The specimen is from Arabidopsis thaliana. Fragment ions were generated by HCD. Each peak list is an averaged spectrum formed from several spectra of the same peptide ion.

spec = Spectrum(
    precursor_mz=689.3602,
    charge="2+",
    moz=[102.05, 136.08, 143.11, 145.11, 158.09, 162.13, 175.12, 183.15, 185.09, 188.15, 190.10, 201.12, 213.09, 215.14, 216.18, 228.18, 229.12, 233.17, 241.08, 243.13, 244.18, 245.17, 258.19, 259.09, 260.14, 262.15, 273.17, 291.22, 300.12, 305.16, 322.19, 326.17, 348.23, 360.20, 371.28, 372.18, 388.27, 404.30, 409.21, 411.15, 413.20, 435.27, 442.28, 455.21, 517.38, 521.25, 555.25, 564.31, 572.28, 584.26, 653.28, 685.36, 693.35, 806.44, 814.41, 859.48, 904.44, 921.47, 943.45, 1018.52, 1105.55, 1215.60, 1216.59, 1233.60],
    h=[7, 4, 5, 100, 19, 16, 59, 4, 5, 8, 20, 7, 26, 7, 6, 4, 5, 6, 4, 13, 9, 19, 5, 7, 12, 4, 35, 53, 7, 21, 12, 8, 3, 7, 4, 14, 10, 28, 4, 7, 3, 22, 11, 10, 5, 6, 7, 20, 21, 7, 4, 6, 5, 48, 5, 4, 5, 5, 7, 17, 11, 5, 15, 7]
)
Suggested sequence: (itraq4)-QSPDLEEIFR
Match confidence: high
Share of listed intensity explained: 68% | Residues the ladder does not order: none
Fragment assignments:
175.12  y1
322.19  y2
435.27  y3
564.31  y4
693.35  y5
806.44  y6
921.47  y7
1018.52  y8
1105.55  y9
273.17  b1
360.20  b2
572.28  b4
685.36  b5
814.41  b6
943.45  b7
158.09  y1-NH3
305.16  y2-NH3
904.44  y7-NH3
555.25  b4-NH3
245.17  a1
185.09  internal SP
201.12  internal DL-CO
213.09  internal PD
215.14  internal LE-CO
229.12  internal DL
241.08  internal EE-H2O
243.13  internal LE
259.09  internal EE
300.12  internal SPD
326.17  internal PDL
372.18  internal LEE
413.20  internal SPDL
455.21  internal PDLE
584.26  internal PDLEE
102.05  imm E
145.11  intact tag